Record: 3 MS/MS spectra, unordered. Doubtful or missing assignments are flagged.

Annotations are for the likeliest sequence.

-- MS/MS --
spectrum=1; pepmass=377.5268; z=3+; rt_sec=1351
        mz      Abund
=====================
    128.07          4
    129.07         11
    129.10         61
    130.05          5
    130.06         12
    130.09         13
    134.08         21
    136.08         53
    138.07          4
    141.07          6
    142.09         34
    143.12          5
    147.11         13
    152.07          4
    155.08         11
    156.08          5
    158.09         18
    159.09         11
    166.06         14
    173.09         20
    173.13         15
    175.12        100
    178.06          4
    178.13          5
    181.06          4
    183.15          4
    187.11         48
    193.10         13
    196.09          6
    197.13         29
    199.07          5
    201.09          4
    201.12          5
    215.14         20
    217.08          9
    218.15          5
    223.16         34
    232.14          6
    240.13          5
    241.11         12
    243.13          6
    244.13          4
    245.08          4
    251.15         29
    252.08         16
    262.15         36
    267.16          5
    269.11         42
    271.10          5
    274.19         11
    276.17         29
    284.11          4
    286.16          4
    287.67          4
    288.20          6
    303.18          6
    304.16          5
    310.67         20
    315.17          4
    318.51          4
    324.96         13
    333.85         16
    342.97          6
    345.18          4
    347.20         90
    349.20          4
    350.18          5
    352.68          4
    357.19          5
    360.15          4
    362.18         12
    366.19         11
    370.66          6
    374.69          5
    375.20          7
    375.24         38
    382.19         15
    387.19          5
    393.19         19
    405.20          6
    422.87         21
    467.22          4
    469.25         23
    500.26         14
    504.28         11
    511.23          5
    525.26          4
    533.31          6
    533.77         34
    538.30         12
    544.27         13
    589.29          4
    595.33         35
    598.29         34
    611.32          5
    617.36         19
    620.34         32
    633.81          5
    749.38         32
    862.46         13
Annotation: 175.12 = y1 +R, 276.17 = y2 +T, 347.20 = y3 +A, 533.31 = y4 +K(cm), 267.16 = y4++, 620.34 = y5 +S, 310.67 = y5++, 749.38 = y6 +E, 375.20 = y6++, 862.46 = y7 +L, 500.26 = y8++ +H, 333.85 = y8+++, 269.11 = b2 +MH, 382.19 = b3 +L, 511.23 = b4 +E, 158.09 = y1-NH3, 366.19 = y6-H2O++, 241.11 = a2, 467.22 = HLES internal
Candidates, best first:
1. MHLESK(cm)ATR 75%
2. something else 25%
Observed mass: 1129.559 Da

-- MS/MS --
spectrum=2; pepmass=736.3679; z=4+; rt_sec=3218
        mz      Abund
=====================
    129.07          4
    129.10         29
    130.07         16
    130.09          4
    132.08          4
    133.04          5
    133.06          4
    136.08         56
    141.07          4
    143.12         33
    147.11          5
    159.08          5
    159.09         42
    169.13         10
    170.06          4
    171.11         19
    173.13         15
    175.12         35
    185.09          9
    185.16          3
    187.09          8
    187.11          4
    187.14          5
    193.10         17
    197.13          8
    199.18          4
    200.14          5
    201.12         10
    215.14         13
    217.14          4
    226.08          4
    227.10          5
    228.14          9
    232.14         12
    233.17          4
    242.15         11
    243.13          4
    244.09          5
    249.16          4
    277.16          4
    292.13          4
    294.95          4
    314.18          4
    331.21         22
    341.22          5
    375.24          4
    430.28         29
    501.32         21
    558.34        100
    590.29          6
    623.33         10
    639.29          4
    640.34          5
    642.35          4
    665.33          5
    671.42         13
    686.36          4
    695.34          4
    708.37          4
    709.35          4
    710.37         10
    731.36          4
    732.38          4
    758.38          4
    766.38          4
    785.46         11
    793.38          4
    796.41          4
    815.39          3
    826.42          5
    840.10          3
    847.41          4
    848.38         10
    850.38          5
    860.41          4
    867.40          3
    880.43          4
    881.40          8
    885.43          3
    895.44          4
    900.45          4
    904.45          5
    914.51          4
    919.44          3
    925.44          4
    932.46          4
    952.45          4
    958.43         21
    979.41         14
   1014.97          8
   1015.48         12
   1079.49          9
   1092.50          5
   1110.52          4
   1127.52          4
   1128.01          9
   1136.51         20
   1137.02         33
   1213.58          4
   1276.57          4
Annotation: 175.12 = y1 +R, 232.14 = y2 +G, 331.21 = y3 +V, 430.28 = y4 +V, 501.32 = y5 +A, 558.34 = y6 +G, 671.42 = y7 +L, 785.46 = y8 +N, 914.51 = y9 +Q(deam), 171.11 = b2 +GL, 766.38 = b7, 881.40 = b8 +D, 952.45 = b9 +A, 958.43 = b16++, 639.29 = b16+++, 1014.97 = b17++ +L, 1079.49 = b18++ +Q(deam), 1136.51 = b19++ +N, 314.18 = y3-NH3, 1127.52 = b19-H2O++, 1128.01 = b19-NH3++, 143.12 = a2, 129.07 = GA internal, 187.14 = TL-CO internal, 197.13 = TL-H2O internal, 200.14 = AK internal, 215.14 = TL internal, 228.14 = NL internal, 242.15 = LGA internal, 243.13 = LE internal, 244.09 = Q(deam)N internal, 341.22 = LGAV internal, 159.09 = W immonium, 1015.48 = b17++ isotope, 1137.02 = b19++ isotope
Candidates, best first:
1. GLEN(deam)TLHDAKHWHDMELQ(deam)NLGAVVGR 85%
2. GLEN(deam)TLHDAKHWHDMELQNLGAVVGR via the M+1 peak 5%
Calculated mass: 2941.4141 Da
Explained intensity: 56%
Observed mass: 2941.442 Da

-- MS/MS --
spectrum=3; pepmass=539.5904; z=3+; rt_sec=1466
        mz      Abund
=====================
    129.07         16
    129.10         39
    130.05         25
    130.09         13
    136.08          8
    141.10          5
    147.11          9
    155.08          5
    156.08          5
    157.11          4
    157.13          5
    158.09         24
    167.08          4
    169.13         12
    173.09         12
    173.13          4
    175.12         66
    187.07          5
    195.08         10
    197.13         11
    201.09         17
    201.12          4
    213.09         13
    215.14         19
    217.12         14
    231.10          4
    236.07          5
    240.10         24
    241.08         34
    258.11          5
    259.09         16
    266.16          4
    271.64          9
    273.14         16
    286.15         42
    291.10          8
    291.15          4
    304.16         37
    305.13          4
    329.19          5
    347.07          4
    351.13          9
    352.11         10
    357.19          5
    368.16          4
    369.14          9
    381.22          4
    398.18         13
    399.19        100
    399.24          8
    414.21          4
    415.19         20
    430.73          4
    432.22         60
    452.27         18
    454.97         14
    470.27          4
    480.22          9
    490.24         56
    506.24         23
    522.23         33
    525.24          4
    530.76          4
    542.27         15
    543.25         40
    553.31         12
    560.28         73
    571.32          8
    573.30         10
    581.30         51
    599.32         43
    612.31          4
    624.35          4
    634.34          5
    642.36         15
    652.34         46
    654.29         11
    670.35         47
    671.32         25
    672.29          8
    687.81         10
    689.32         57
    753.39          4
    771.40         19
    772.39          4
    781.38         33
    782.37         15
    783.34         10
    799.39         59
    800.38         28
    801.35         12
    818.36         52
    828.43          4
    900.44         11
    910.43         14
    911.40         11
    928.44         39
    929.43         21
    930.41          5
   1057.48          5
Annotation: 175.12 = y1 +R, 304.16 = y2 +E, 432.22 = y3 +Q, 560.28 = y4 +Q, 689.32 = y5 +Q(deam), 818.36 = y6 +Q(deam), 687.81 = y11++, 399.24 = b3 +EIR, 470.27 = b4 +A, 599.32 = b5 +E, 670.35 = b6 +A, 799.39 = b7 +E, 928.44 = b8 +Q(deam), 1057.48 = b9 +Q(deam), 157.11 = y1-H2O, 158.09 = y1-NH3, 286.15 = y2-H2O, 414.21 = y3-H2O, 415.19 = y3-NH3, 542.27 = y4-H2O, 543.25 = y4-NH3, 271.64 = y4-H2O++, 672.29 = y5-NH3, 381.22 = b3-H2O, 452.27 = b4-H2O, 581.30 = b5-H2O, 291.15 = b5-H2O++, 652.34 = b6-H2O, 781.38 = b7-H2O, 782.37 = b7-NH3, 910.43 = b8-H2O, 215.14 = a2, 642.36 = a6, 771.40 = a7, 900.44 = a8, 173.09 = AE-CO internal, 201.09 = AE internal, 231.10 = EQ(deam)-CO internal, 241.08 = EQ(deam)-H2O internal, 258.11 = Q(deam)Q internal, 259.09 = EQ(deam) internal, 357.19 = RAE internal
Candidates, best first:
1. EIRAEAEQ(deam)Q(deam)QQER 99%
Calculated mass: 1615.7438 Da
Explained intensity: 59%
Observed mass: 1615.749 Da

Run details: Source organism: Homo sapiens. Lens regions homogenized and split into water-soluble, urea-soluble and urea-insoluble fractions; reduced, alkylated, trypsin-digested, STAGE-tip cleaned; nanoLC C18 90-min gradient, Q Exactive Plus, data-dependent HCD MS/MS. The protein sample was treated with trypsin for digestion. Ions fragmented via HCD.